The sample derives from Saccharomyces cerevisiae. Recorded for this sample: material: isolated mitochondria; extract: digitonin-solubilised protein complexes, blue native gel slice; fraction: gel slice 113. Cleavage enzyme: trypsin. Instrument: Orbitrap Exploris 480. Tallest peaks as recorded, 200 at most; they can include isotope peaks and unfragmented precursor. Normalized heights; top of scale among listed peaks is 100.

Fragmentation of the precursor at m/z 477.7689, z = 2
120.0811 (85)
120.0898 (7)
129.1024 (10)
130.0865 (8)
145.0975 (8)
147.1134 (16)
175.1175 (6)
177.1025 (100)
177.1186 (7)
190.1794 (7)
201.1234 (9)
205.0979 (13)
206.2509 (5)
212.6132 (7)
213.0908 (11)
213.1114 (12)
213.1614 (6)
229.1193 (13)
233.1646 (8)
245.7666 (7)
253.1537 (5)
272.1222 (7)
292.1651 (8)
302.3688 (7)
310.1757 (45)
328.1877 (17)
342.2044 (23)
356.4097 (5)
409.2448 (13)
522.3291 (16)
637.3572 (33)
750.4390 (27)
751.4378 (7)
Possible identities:
- GFIDLVYK 99%
Modifications: none
Formula: C47H71N9O12
Mass error: +1.1 ppm
Explained intensity: 81%
Bonds covered: 6 of 7
Source protein: Putative COX1/OXI3 intron 1 protein (AI1, P03875)
Neutral mass: 953.523 Da
Stretches of unproven order: G1-F2
Peaks accounted for:
147.1134	y1
310.1757	y2
409.2448	y3
522.3291	y4
637.3572	y5
750.4390	y6
205.0979	b2
129.1024	y1-18
130.0865	y1-17
292.1651	y2-18
253.1537	y4-17^2
177.1025	a2
201.1234	internal ID-28
213.1614	internal LV
229.1193	internal ID
328.1877	internal DLV
342.2044	internal IDL
120.0811	imm F
751.4378	y6 M+1